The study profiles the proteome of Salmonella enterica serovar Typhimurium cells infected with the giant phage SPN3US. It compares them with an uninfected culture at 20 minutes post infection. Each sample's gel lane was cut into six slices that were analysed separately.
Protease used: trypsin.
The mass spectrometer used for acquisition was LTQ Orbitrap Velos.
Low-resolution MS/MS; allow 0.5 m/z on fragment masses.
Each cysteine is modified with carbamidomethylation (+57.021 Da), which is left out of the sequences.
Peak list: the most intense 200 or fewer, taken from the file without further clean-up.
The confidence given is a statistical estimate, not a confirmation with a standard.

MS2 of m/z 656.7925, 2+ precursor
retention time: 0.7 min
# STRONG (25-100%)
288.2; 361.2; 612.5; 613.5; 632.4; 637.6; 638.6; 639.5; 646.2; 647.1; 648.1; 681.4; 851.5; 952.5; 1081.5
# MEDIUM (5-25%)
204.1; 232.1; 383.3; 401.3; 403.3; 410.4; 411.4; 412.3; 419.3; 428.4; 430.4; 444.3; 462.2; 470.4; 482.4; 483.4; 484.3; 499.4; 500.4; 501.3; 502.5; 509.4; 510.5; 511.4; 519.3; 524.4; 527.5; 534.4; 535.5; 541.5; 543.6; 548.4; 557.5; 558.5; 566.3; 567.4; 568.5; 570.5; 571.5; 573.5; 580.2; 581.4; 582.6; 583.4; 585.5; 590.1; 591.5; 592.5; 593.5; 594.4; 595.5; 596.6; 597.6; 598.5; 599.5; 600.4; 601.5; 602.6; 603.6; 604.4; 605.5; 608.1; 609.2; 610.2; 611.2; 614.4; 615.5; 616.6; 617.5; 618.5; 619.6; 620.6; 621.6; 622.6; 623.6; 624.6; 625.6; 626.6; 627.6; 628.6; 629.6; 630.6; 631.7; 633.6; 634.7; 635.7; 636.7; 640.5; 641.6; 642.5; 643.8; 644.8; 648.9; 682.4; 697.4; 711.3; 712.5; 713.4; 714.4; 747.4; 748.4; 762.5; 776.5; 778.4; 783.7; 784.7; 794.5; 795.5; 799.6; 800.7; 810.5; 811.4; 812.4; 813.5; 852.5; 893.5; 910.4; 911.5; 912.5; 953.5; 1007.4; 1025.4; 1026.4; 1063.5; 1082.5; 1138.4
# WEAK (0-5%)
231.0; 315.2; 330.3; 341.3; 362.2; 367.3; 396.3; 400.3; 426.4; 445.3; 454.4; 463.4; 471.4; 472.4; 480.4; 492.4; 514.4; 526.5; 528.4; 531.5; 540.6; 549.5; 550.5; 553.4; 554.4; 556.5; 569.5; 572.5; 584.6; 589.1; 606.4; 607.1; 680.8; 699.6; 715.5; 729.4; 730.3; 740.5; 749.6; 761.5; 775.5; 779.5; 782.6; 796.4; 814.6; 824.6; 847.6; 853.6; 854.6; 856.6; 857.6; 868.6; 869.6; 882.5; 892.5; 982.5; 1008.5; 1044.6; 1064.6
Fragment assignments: 288.2 (y2 +IR) | 403.3 (y3 +D) | 566.3 (y4 +Y) | 681.4 (y5 +D) | 794.5 (y6 +I) | 851.5 (y7 +G) | 952.5 (y8 +T) | 1081.5 (y9 +E) | 541.5 (y9^2) | 232.1 (b2 +CA) | 361.2 (b3 +E) | 462.2 (b4 +T) | 519.3 (b5 +G) | 632.4 (b6 +I) | 747.4 (b7 +D) | 910.4 (b8 +Y) | 1025.4 (b9 +D) | 776.5 (y6-H2O) | 444.3 (b4-H2O) | 729.4 (b7-H2O) | 1007.4 (b9-H2O) | 204.1 (a2) | 648.1 (precursor-H2O^2) | 362.2 (b3 isotope) | 463.4 (b4 isotope) | 567.4 (y4 isotope) | 682.4 (y5 isotope) | 748.4 (b7 isotope) | 795.5 (y6 isotope) | 852.5 (y7 isotope) | 953.5 (y8 isotope) | 1008.5 (b9-H2O isotope) | 1026.4 (b9 isotope) | 1082.5 (y9 isotope)
Interpretation: CAETGIDYDIR [99%]
Calculated monoisotopic mass: 1311.5765 Da; Cleavages seen: 8 of 10; Observed mass: 1311.570 Da